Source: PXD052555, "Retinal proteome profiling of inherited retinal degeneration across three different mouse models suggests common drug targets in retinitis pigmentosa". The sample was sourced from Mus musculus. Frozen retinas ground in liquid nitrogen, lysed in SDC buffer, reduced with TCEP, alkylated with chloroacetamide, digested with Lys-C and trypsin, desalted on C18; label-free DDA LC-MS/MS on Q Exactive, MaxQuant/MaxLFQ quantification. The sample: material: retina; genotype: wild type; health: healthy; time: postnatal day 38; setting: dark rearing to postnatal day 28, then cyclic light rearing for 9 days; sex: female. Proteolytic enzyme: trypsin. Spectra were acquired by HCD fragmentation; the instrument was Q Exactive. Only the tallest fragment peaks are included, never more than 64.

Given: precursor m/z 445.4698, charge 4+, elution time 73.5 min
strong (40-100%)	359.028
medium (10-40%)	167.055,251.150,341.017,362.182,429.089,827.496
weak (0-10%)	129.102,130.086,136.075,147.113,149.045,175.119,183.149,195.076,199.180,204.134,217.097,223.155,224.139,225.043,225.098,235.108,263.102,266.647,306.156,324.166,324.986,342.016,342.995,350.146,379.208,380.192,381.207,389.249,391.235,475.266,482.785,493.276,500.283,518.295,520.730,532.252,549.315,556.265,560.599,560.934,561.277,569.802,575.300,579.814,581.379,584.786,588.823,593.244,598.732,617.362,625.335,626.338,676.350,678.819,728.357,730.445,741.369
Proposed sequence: no confident match
Neutral mass: 1777.850 Da